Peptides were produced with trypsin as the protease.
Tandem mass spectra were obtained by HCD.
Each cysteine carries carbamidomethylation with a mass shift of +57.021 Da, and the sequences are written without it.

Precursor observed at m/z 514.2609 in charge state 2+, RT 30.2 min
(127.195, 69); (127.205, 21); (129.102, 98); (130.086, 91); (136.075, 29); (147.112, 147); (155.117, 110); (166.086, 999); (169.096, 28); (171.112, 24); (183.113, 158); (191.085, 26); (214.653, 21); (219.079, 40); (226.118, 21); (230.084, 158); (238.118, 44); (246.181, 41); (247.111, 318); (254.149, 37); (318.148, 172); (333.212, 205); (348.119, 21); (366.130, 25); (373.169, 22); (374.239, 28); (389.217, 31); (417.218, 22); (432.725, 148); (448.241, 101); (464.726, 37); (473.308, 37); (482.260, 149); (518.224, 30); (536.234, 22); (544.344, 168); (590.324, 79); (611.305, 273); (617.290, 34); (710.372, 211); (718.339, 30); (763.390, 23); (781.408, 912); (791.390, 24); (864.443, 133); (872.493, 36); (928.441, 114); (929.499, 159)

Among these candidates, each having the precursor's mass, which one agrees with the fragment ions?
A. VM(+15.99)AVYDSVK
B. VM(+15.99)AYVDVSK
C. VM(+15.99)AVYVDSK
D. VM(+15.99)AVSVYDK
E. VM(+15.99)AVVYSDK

It's A: VM(+15.99)AVYDSVK.

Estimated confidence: near certain
Fragment annotation:
129.10	y1-H2O
130.09	y1-NH3
136.08	Y immonium
147.11	y1
171.11	int. AV
183.11	b2-CH4SO
191.09	int. M(+15.99)A-CO
219.08	int. M(+15.99)A
246.18	y2
247.11	b2
254.15	b3-CH4SO
318.15	b3
333.21	y3
348.12	int. YDS-H2O
366.13	int. YDS
417.22	b4
432.73	y8-CH4SO^2
448.24	y4
464.73	y8^2
482.26	p-CH4SO^2
611.31	y5
710.37	y6
718.34	b7-CH4SO
781.41	y7
864.44	y8-CH4SO
928.44	y8
Looks chimeric with: VGDNVAVQVK (2+), giving y3 374.24, y4 473.31, y5 544.34, y9 929.50